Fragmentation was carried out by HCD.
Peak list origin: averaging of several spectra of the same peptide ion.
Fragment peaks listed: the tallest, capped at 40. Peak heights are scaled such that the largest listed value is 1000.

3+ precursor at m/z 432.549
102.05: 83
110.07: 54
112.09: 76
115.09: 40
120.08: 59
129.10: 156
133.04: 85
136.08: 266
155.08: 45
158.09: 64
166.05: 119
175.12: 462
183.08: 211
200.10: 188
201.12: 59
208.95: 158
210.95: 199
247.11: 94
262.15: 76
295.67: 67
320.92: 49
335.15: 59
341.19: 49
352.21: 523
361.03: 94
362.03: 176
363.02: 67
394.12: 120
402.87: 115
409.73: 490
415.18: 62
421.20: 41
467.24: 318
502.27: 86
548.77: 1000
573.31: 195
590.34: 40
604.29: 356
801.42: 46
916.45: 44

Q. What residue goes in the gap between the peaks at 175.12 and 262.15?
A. The peaks are 87.03 apart, matching serine (S) with residue mass 87.03.

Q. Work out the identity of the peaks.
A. 112.09 is imm R-NH3; 136.08 is imm Y; 158.09 is y1-NH3; 175.12 is y1; 183.08 is b2-NH3; 200.10 is b2; 262.15 is y2; 295.67 is y5²⁺; 352.21 is y6²⁺; 394.12 is int YDD; 409.73 is y7²⁺; 467.24 is y8²⁺; 502.27 is y4-NH3; 548.77 is y9²⁺; 573.31 is y5-NH3; 590.34 is y5; 604.29 is y10-NH3²⁺; 801.42 is y7-NH3; 916.45 is y8-NH3

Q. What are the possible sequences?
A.
1. AQYDDIATRSR (0.99)